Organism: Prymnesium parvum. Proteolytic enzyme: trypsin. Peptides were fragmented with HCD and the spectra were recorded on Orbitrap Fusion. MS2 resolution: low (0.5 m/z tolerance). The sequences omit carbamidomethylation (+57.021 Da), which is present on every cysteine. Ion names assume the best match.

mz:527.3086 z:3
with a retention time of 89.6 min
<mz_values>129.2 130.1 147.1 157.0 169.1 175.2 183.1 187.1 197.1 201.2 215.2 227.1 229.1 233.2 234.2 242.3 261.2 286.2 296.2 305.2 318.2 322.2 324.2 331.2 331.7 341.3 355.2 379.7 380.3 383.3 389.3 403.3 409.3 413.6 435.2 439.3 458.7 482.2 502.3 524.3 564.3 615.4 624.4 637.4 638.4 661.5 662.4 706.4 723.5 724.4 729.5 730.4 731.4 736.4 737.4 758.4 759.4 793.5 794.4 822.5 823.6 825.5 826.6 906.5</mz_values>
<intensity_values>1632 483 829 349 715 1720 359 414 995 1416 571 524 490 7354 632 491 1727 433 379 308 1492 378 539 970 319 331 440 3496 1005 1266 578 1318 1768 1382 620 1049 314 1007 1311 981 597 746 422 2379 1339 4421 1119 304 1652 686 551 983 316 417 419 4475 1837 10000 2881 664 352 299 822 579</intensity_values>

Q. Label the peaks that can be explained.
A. y6+ = 758.4 | y5+ = 661.5 | y6++ = 379.7 | y6+ isotope = 759.4 | y1+ = 175.2 | b7+ = 723.5 | y5+ isotope = 662.4 | y5++ = 331.2 | b7+ isotope = 724.4 | b8+ = 822.5 | y3+ = 435.2 | b2+ = 242.3 | y2+ = 322.2 | b8+ isotope = 823.6 | b3+ = 341.3 | y2-NH3+ = 305.2

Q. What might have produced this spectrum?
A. LKVPVGEVPPELFR, probability 0.99

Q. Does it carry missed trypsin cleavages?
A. 1 left uncut: after K2.

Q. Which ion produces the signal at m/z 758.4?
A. The ion y6+ gives the peak at m/z 758.4; it corresponds to the last 6 residues (PPELFR), charge 1+.

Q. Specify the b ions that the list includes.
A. b2, b3, b7 and b8.